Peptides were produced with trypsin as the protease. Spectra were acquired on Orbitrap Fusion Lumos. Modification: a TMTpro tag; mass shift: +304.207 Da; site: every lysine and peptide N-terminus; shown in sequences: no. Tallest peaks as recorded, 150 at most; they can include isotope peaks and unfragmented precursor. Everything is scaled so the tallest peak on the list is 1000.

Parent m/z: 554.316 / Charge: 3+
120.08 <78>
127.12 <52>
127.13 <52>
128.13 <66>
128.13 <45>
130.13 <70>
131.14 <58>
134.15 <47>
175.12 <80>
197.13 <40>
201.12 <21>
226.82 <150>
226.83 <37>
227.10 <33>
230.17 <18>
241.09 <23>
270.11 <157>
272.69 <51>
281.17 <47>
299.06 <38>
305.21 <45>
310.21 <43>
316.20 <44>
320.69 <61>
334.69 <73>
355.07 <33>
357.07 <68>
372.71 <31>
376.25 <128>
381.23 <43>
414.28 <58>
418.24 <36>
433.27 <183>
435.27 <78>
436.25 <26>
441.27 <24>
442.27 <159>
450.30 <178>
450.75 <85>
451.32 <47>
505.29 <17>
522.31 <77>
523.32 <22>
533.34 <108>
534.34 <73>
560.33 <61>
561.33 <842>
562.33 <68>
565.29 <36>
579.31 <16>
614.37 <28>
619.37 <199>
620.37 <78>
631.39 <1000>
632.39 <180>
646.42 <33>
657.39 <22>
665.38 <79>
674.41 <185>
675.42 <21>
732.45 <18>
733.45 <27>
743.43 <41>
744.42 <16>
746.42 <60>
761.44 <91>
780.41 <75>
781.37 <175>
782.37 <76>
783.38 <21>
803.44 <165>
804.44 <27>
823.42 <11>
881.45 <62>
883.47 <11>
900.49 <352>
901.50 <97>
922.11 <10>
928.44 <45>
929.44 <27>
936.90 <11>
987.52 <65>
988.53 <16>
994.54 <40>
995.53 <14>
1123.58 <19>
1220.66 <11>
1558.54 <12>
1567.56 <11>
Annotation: 175.12 y1; 435.27 y3; 631.39 y5; 316.20 y5(2+); 746.42 y6; 803.44 y7; 900.49 y8; 450.75 y8(2+); 987.52 y9; 376.25 b1; 433.27 b2; 561.33 b3; 674.41 b4; 761.44 b5; 418.24 y3-NH3; 614.37 y5-NH3; 883.47 y8-NH3; 657.39 b4-NH3; 743.43 b5-H2O; 744.42 b5-NH3; 533.34 a3; 646.42 a4; 733.45 a5; 197.13 int(PV); 201.12 int(LS); 270.11 int(PGD); 310.21 int(PVL); 579.31 int(PGDPVL); 120.08 imm. F; 305.21 intact tag; 127.12 reporter ion; 127.13 reporter ion; 128.13 reporter ion; 128.13 reporter ion; 130.13 reporter ion; 131.14 reporter ion; 134.15 reporter ion; 534.34 a3 M+1; 562.33 b3 M+1; 632.39 y5 M+1; 675.42 b4 M+1; 804.44 y7 M+1; 901.50 y8 M+1; 988.53 y9 M+1
Leading candidate: AGQLSPGDPVLFR
ID confidence: very high, 99%
Calculated mass: 1659.9269 Da | Explained intensity: 67% | Cleavages seen: 10 of 12 | Precursor neutral mass: 1659.926 Da
Probable second peptide in the scan: METDFLPPHLR (3+, m/z 553.97): 522.31 y4; 565.29 b2; 619.37 y5; 732.45 y6; 781.37 b4; 928.44 b5